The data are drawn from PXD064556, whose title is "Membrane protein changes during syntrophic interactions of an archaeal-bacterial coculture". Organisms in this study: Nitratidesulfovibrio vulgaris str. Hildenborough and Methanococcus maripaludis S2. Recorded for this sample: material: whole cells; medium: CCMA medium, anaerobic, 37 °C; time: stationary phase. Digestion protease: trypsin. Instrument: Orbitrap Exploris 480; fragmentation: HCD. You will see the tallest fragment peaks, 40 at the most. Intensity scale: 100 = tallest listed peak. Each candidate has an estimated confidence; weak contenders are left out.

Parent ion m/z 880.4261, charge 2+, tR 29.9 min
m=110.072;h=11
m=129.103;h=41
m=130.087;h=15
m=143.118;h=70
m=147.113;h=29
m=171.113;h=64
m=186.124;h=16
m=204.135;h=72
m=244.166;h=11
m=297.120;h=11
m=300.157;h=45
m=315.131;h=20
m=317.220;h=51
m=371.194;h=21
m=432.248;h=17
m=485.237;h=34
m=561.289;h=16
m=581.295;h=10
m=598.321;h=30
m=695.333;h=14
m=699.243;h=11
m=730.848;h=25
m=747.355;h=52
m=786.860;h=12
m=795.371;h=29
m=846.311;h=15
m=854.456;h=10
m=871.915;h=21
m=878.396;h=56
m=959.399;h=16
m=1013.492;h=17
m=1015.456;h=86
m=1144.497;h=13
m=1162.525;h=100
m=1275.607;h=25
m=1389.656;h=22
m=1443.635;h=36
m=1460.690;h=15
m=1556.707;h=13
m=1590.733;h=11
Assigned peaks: imm(H) = 110.072; y1-H2O = 129.103; y1-NH3 = 130.087; a2 = 143.118; y1 = 147.113; b2 = 171.113; y2-H2O = 186.124; y2 = 204.135; int. EAN-H2O = 297.120; b3 = 300.157; int. EAN = 315.131; y3 = 317.220; b4 = 371.194; y4 = 432.248; b5 = 485.237; y5 = 561.289; b6-NH3 = 581.295; b6 = 598.321; y12^2+ = 695.333; y13^2+ = 730.848; y7 = 747.355; y14-NH3^2+ = 786.860; y14^2+ = 795.371; precursor-NH3^2+ = 871.915; y8 = 878.396; b9 = 1013.492; y9 = 1015.456; y10 = 1162.525; y11 = 1275.607; y12 = 1389.656; b13 = 1443.635; y13 = 1460.690; b14 = 1556.707
Best candidate: AVEANIFHMGEEDLGK
Reliability: near certain
Error: +7.4 ppm
Explained intensity: 93%
Cleavages seen: 13 of 15
Protein's organism: Nitratidesulfovibrio vulgaris
Measured neutral mass: 1758.838 Da